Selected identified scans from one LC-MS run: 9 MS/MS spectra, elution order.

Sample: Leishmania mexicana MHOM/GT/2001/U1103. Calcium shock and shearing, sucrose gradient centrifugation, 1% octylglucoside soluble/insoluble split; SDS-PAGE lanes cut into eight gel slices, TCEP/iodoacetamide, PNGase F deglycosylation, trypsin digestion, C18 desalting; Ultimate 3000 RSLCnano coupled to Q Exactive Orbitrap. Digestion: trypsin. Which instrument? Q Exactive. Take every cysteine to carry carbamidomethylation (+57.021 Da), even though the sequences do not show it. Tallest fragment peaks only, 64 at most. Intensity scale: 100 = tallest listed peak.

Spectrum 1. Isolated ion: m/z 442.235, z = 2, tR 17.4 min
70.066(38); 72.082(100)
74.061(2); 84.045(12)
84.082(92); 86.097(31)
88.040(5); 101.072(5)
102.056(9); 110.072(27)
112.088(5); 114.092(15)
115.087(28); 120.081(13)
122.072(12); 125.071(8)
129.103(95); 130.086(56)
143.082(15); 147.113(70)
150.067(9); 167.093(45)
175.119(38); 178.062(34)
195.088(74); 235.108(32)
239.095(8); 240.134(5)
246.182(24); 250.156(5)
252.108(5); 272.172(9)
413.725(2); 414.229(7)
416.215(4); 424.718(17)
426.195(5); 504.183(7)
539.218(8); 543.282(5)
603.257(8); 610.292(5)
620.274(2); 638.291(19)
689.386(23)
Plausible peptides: {"GHGTEGVVK": "near certain"}
PTMs: none; Calculated mass: 882.4559 Da; Share of listed intensity explained: 64%; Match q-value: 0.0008; Residues whose order the peaks leave open: T4-G6
What each peak is:
mz,ion
72.082,imm. V
74.061,imm. T
84.045,imm. E-H2O
84.082,imm. K-NH3
102.056,imm. E
110.072,imm. H
129.103,y1-H2O
130.086,y1-NH3
147.113,y1
167.093,a2
195.088,b2
246.182,y2
252.108,b3
413.725,y8²⁺
539.218,b6
610.292,a7
620.274,b7-H2O
638.291,b7
689.386,y7

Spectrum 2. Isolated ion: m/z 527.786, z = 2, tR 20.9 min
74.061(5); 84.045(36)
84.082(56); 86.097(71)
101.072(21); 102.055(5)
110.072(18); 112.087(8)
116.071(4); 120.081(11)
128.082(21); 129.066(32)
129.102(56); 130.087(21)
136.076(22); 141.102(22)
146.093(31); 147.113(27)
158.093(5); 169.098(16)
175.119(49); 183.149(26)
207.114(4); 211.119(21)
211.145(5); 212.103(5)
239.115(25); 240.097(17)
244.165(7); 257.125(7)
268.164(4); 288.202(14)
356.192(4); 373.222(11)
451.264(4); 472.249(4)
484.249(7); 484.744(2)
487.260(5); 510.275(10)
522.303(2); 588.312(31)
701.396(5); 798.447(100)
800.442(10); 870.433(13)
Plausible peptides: {"QQPITNPTR": "near certain"}
PTMs: none; Calculated mass: 1053.5567 Da; Share of listed intensity explained: 45%; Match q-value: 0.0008; Taxon: Leishmania mexicana; Residues whose order the peaks leave open: P7-T8
What each peak is:
mz,ion
74.061,imm. T
84.045,imm. Q-NH3
86.097,imm. L/I
101.072,a1
112.087,imm. R-NH3
158.093,y1-NH3
175.119,y1
239.115,b2-H2O
240.097,b2-NH3
257.125,b2
356.192,y3-NH3
373.222,y3
487.260,y4
588.312,y5
701.396,y6
798.447,y7

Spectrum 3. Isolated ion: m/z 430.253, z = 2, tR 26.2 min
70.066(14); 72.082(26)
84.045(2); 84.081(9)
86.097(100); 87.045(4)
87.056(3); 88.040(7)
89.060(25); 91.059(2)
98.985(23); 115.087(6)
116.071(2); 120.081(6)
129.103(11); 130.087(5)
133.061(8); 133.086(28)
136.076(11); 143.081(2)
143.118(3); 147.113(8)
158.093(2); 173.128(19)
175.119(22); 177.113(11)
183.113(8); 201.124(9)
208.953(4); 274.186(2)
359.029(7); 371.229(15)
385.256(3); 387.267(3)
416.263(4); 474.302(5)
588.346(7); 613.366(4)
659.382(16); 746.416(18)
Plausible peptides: {"LSANSLVR": "near certain"}
PTMs: none; Calculated mass: 858.4923 Da; Share of listed intensity explained: 52%; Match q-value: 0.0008; Residues whose order the peaks leave open: none
What each peak is:
mz,ion
72.082,imm. V
86.097,imm. L/I
87.056,imm. N
158.093,y1-NH3
173.128,a2
175.119,y1
183.113,b2-H2O
201.124,b2
274.186,y2
387.267,y3
474.302,y4
588.346,y5
659.382,y6
746.416,y7

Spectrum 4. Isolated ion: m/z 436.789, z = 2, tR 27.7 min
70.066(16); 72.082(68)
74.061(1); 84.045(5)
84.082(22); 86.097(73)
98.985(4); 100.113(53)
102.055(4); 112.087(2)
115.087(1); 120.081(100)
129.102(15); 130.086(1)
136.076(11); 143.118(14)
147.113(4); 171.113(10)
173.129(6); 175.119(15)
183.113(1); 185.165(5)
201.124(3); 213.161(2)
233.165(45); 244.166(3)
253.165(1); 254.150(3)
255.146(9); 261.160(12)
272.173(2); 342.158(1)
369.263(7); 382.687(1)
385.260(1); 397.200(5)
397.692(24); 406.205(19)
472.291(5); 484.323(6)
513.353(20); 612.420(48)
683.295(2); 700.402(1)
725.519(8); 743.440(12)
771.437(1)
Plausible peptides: {"FLVLRPK": "very likely"}
PTMs: none; Calculated mass: 871.5644 Da; Share of listed intensity explained: 66%; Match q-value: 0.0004; Residues whose order the peaks leave open: F1-L2, L4-R5
What each peak is:
mz,ion
70.066,imm. P
72.082,imm. V
84.082,imm. K-NH3
86.097,imm. L/I
112.087,imm. R-NH3
120.081,imm. F
129.102,y1-H2O
130.086,y1-NH3
147.113,y1
185.165,int. LV-CO
213.161,int. LV
233.165,a2
244.166,y2
261.160,b2
369.263,int. VLR
513.353,y4
612.420,y5

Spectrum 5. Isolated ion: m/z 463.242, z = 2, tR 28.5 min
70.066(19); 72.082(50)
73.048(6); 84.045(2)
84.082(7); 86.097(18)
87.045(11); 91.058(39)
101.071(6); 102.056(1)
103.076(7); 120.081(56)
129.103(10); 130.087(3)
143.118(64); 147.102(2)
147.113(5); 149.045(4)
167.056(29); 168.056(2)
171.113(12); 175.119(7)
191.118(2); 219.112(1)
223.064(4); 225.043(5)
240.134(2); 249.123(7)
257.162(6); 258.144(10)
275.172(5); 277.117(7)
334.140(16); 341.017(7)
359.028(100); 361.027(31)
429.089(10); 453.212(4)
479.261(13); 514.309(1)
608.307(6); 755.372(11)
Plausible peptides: {"AVFEGFQK": "near certain"}
PTMs: none; Calculated mass: 924.4705 Da; Share of listed intensity explained: 47%; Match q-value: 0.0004; Taxon: Leishmania mexicana; Residues whose order the peaks leave open: A1-V2, G5-F6
What each peak is:
mz,ion
72.082,imm. V
84.045,imm. E-H2O
84.082,imm. K-NH3
101.071,imm. Q
102.056,imm. E
120.081,imm. F
129.103,y1-H2O
130.087,y1-NH3
143.118,a2
147.113,y1
171.113,b2
240.134,y4²⁺
257.162,y2-H2O
258.144,y2-NH3
275.172,y2
334.140,int. FEG
479.261,y4
608.307,y5
755.372,y6

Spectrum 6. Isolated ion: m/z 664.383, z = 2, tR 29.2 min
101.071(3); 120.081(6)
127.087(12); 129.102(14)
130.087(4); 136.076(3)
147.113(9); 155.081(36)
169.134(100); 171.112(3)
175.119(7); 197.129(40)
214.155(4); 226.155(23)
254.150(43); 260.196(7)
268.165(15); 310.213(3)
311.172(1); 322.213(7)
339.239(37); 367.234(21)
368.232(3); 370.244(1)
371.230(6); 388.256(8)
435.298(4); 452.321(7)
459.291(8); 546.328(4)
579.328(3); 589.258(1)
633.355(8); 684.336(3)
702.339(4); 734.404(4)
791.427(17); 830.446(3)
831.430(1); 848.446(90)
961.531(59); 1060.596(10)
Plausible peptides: {"IGPVLGGTSSAQLK": "near certain"}
PTMs: none; Calculated mass: 1326.7507 Da; Share of listed intensity explained: 89%; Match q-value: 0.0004; Taxon: Leishmania mexicana; Residues whose order the peaks leave open: I1-G2
What each peak is:
mz,ion
101.071,imm. Q
127.087,int. GP-CO
129.102,y1-H2O
130.087,y1-NH3
147.113,y1
155.081,int. GP
169.134,int. PV-CO
171.112,b2
197.129,int. PV
254.150,int. GPV
260.196,y2
268.165,b3
310.213,int. PVL
339.239,a4
367.234,b4
370.244,y3-H2O
371.230,y3-NH3
388.256,y3
459.291,y4
546.328,y5
579.328,y12²⁺
633.355,y6
734.404,y7
791.427,y8
830.446,y9-H2O
831.430,y9-NH3
848.446,y9
961.531,y10
1060.596,y11

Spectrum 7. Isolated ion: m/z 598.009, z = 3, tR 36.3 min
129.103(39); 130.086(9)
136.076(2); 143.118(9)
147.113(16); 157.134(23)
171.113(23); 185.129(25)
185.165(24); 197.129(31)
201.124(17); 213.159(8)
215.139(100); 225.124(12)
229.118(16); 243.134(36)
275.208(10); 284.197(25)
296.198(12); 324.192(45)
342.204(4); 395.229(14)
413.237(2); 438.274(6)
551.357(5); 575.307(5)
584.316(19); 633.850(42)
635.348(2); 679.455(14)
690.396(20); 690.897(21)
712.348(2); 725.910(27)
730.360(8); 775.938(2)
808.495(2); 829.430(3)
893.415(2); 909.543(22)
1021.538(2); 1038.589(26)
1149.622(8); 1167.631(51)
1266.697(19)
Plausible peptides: {"ELVALVEETEKLYKK": "near certain"}
PTMs: none; Calculated mass: 1791.0030 Da; Share of listed intensity explained: 92%; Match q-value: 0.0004; Taxon: Leishmania mexicana; Residues whose order the peaks leave open: E1-L2
What each peak is:
mz,ion
129.103,y1-H2O
130.086,y1-NH3
136.076,imm. Y
143.118,int. VA-CO
147.113,y1
157.134,int. AL-CO
171.113,int. VA
185.129,int. AL
185.165,int. LV-CO
201.124,int. VE-CO
213.159,int. LV
215.139,a2
225.124,b2-H2O
229.118,int. VE
243.134,b2
275.208,y2
284.197,int. LVA
324.192,b3-H2O
342.204,b3
395.229,b4-H2O
413.237,b4
438.274,y3
551.357,y4
575.307,y9-H2O²⁺
584.316,y9²⁺
633.850,y10²⁺
679.455,y5
690.396,y11²⁺
690.897,y11²⁺ iso1
725.910,y12²⁺
808.495,y6
909.543,y7
1038.589,y8
1149.622,y9-H2O
1167.631,y9
1266.697,y10

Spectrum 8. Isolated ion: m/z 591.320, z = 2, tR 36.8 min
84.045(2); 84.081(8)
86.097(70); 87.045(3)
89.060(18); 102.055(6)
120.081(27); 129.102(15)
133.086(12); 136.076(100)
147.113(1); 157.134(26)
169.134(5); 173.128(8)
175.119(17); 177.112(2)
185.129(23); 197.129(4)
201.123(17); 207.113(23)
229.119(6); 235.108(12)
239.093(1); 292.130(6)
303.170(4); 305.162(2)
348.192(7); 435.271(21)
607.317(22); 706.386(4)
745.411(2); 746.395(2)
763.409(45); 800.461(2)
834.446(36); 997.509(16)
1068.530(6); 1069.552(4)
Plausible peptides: {"LAYAGVGDLFR": "near certain"}
PTMs: none; Calculated mass: 1180.6241 Da; Share of listed intensity explained: 82%; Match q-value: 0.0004; Residues whose order the peaks leave open: L1-A2, G7-D8, L9-F10
What each peak is:
mz,ion
86.097,imm. L/I
120.081,imm. F
136.076,imm. Y
157.134,a2
175.119,y1
185.129,b2
201.123,int. DL-CO
207.113,int. AY-CO
229.119,int. DL
235.108,int. AY
292.130,int. YAG
305.162,y2-NH3
348.192,b3
435.271,y3
607.317,y5
706.386,y6
763.409,y7
834.446,y8
997.509,y9

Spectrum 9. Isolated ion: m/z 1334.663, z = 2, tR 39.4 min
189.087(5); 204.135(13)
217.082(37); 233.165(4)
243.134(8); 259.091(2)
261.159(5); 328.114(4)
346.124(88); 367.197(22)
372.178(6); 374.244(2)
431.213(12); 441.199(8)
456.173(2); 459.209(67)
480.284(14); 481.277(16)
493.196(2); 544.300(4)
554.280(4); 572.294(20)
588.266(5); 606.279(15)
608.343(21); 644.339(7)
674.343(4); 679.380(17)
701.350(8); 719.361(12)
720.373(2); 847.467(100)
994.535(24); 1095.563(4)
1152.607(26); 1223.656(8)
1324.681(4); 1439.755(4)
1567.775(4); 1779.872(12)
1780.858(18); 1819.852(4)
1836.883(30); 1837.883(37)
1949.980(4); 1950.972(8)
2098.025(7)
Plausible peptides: {"SEEIIFLGPDENTAGTFPAAGALYGK": "near certain"}
PTMs: none; Calculated mass: 2667.3068 Da; Share of listed intensity explained: 91%; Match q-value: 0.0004; Taxon: Leishmania mexicana; Residues whose order the peaks leave open: S1-E2, P9-D10, E11-N12, G15-T16, P18-A19, G21-A22, G25-K26
What each peak is:
mz,ion
189.087,a2
204.135,y2
217.082,b2
233.165,int. IF-CO
243.134,int. EI
259.091,int. EE
261.159,int. IF
328.114,b3-H2O
346.124,b3
367.197,y3
372.178,int. EEI
374.244,int. IIF
431.213,a4
441.199,b4-H2O
456.173,int. PDEN
459.209,b4
480.284,y4
481.277,int. PAAGAL
544.300,a5
554.280,b5-H2O
572.294,b5
608.343,y6
679.380,y7
701.350,b6-H2O
719.361,b6
847.467,y9
994.535,y10
1152.607,y12
1223.656,y13
1324.681,y14
1567.775,y16
1779.872,y18
1819.852,y19-NH3
1836.883,y19
1837.883,y19 iso1
1949.980,y20
1950.972,y20 iso1